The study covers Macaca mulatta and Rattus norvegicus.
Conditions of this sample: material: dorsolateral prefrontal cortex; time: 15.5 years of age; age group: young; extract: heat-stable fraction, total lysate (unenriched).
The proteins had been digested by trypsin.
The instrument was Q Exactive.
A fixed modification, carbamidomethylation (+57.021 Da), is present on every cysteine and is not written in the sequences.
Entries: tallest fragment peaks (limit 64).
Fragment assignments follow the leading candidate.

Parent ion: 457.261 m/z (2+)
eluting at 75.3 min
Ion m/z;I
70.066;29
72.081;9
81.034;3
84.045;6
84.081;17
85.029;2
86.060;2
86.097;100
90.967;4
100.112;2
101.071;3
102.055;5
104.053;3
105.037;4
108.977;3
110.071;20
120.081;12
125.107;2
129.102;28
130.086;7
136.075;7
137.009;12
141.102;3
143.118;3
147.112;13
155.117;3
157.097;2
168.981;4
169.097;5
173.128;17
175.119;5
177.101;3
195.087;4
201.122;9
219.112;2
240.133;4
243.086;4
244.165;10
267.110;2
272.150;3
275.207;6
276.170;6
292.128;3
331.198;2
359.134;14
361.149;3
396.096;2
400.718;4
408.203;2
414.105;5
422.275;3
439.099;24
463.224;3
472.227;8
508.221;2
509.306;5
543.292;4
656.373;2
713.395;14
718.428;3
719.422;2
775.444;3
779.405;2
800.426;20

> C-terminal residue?
That is lysine (K).

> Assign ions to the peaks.
147.11,y1 +K
275.21,y2 +K
422.28,y3 +F
509.31,y4 +S
656.37,y5 +F
713.40,y6 +G
800.43,y7 +S
400.72,y7^2
201.12,b2 +LS
129.10,y1-18
130.09,y1-17
240.13,b3-18
173.13,a2
276.17,internal-FK
292.13,internal-SGF
84.08,K-17 immonium
86.10,L/I immonium
120.08,F immonium

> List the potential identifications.
LSGFSFKK
Est. probability: 0.99

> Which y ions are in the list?
y1, y2, y3, y4, y5, y6 and y7.

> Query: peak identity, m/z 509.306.
The m/z 509.306 peak is y4, meaning the last 4 residues (SFKK), charge 1+.